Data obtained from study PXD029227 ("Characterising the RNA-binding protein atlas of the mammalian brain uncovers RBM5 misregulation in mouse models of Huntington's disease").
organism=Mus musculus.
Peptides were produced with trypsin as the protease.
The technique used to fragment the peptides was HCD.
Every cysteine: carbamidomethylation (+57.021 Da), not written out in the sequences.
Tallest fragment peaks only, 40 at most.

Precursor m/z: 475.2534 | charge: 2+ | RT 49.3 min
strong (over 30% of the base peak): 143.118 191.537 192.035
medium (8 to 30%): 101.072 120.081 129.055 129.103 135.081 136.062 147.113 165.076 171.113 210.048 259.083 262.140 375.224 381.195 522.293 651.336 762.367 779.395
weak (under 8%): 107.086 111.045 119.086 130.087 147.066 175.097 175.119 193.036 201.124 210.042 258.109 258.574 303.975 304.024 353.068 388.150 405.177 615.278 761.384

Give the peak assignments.
147.113 y1 | 262.140 y2 | 375.224 y3 | 522.293 y4 | 651.336 y5 | 779.395 y6 | 171.113 b2 | 129.103 y1-H2O | 130.087 y1-NH3 | 761.384 y6-H2O | 762.367 y6-NH3 | 381.195 y6-H2O++ | 143.118 a2 | 258.109 internal-QE | 405.177 internal-QEF | 101.072 immonium Q | 120.081 immonium F

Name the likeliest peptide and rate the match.
GIQEFLDK - firm, 99%

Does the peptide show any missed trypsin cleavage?
There are none.

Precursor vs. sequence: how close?
The theoretical m/z is 475.2531, which gives an error of +0.6 ppm.